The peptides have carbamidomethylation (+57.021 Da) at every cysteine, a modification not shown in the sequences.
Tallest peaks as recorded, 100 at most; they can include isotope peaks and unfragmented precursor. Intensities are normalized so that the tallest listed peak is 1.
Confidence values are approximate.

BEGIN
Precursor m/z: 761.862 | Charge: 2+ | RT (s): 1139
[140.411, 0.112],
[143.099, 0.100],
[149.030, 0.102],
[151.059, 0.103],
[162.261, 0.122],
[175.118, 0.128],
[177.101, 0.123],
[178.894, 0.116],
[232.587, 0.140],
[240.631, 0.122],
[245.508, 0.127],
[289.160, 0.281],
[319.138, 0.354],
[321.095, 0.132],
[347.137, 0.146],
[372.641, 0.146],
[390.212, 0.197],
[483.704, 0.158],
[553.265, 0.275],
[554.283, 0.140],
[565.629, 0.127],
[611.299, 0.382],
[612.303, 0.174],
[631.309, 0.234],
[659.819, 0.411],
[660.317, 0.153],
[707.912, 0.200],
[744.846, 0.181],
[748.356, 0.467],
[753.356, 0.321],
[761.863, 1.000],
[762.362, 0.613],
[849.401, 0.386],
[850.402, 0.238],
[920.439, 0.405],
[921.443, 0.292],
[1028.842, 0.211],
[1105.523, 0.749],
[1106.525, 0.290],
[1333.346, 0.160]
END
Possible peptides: {"GFGGVGQATHGQHNR": "very strong, 99%"}
PTMs: none; Elemental formula: C63H95N25O20; Monoisotopic mass: 1521.7185 Da; Bond coverage: 11 of 14; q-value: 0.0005; From protein: Large ribosomal subunit protein uL3 (rplC, A5FMY1); Residues: 125-139; Species: Flavobacterium johnsoniae; Precursor neutral mass: 1521.709 Da
Peak annotations:
m/z 175.12: y1
m/z 289.16: y2
m/z 554.28: y4
m/z 611.30: y5
m/z 748.36: y6
m/z 849.40: y7
m/z 920.44: y8
m/z 1105.52: y10
m/z 553.27: y10²⁺
m/z 631.31: y12²⁺
m/z 659.82: y13²⁺
m/z 319.14: b4
m/z 177.10: a2
m/z 753.36: precursor-NH3²⁺
m/z 761.86: precursor²⁺
m/z 612.30: y5+i
m/z 660.32: y13²⁺+i
m/z 762.36: precursor²⁺+i
m/z 850.40: y7+i
m/z 921.44: y8+i
m/z 1106.53: y10+i

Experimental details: The sample analysed here came from Flavobacterium johnsoniae UW101. Sample conditions: strain: UW101; material: soluble fraction; extract: SDS-PAGE gel bands, trypsin digest. The protein sample was treated with trypsin for digestion. Measured on Orbitrap Fusion Lumos.